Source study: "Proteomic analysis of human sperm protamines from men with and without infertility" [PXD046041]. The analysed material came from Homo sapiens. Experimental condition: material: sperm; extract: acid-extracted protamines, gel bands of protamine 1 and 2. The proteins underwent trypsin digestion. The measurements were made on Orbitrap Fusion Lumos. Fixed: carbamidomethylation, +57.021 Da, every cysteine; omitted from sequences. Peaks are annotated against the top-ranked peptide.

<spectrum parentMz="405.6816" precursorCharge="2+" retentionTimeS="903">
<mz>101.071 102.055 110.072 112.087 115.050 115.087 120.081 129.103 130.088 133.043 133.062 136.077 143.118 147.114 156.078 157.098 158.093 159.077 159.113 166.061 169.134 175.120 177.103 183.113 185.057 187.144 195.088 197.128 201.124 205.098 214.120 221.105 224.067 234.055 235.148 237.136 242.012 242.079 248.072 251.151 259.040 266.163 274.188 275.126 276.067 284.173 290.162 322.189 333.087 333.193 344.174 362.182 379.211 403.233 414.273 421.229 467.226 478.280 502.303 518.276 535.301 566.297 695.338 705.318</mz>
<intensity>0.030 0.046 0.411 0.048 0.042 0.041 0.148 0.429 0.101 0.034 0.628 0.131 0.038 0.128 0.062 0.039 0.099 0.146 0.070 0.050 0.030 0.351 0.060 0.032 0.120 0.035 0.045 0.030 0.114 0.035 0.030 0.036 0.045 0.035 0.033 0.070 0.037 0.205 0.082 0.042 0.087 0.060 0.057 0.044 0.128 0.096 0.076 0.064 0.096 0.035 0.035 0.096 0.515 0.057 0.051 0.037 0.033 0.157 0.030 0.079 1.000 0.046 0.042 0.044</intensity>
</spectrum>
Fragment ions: 175.12 is y1+, 322.19 is y2+, 379.21 is y3+, 478.28 is y4+, 535.30 is y5+, 695.34 is y6+, 276.07 is b2+, 333.09 is b3+, 158.09 is y1-NH3+, 362.18 is y3-NH3+, 518.28 is y5-NH3+, 248.07 is a2+, 214.12 is internal-GVG, 112.09 is R-NH3 immonium, 120.08 is F immonium, 133.04 is C(cam) immonium
Candidate: DCGVGFR
Match confidence: very strong
PTMs: only the fixed ones
Chemical formula: C33H51N11O11S
Error: -0.5 ppm
Share of listed intensity explained: 41%
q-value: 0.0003
Protein match: Midkine (MDK, P21741)
Protein positions: 51-57
Protein's organism: Homo sapiens
Residues whose order the peaks leave open: none